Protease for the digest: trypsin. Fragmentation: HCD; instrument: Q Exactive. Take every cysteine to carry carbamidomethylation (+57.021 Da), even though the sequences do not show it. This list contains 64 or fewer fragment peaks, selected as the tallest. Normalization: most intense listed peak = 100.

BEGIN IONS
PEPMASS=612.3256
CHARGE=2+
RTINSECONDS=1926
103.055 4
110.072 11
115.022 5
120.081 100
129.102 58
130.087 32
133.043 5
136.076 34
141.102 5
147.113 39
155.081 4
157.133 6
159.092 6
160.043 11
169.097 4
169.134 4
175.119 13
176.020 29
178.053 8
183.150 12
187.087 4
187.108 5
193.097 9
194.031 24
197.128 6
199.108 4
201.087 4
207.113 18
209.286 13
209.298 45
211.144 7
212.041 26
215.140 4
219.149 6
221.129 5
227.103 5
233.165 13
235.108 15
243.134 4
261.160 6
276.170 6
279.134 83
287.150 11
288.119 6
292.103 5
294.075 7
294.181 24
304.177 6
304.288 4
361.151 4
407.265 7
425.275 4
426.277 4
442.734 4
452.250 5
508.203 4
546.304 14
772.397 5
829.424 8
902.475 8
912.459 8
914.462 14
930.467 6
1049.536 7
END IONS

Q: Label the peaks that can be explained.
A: y1 +K = 147.113; y2 +F = 294.181; y4 +GT = 452.250; b2 +FR = 304.177; b4 +LE = 546.304; b6 +PE = 772.397; b7 +G = 829.424; b8 +T = 930.467; y1-H2O = 129.102; y1-NH3 = 130.087; y2-H2O = 276.170; b2-NH3 = 287.150; b8-H2O = 912.459; a8 = 902.475; int EGT = 288.119; Imm-F = 120.081

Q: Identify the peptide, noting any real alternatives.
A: FRLEPEGTFK
Conf.: near certain

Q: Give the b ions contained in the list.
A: b2, b4, b6, b7 and b8.